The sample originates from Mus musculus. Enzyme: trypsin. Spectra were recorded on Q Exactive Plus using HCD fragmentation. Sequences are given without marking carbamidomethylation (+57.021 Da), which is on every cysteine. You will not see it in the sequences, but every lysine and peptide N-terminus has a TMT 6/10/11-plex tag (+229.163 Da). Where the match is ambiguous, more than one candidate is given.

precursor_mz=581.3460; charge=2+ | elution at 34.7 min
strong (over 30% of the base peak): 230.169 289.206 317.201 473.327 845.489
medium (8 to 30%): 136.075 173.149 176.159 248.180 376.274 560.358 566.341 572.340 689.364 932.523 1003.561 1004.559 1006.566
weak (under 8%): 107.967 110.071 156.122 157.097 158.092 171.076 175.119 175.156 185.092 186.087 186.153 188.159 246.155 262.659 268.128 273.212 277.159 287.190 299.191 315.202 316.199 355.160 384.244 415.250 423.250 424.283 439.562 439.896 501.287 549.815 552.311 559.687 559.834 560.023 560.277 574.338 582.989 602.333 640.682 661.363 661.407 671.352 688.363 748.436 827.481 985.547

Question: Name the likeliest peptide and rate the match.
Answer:
1. SPSTSPK (prob. 99%)

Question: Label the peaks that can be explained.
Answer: 376.274: y1; 473.327: y2; 560.358: y3; 661.407: y4; 748.436: y5; 845.489: y6; 423.250: y6++; 317.201: b1; 501.287: b3; 602.333: b4; 689.364: b5; 827.481: y6-H2O; 671.352: b5-H2O; 289.206: a1; 574.338: a4; 572.340: p-H2O++; 157.097: PS-CO internal; 185.092: PS internal; 230.169: whole tag

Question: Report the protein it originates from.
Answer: Transmembrane protein 209 (Tmem209, Q8BRG8), residues 147 to 153.

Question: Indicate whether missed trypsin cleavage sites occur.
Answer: Missed cleavages: none.

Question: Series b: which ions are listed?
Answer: b1, b3, b4 and b5.

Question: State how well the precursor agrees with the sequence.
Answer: Since the calculated m/z is 581.3476, the error works out to -2.8 ppm.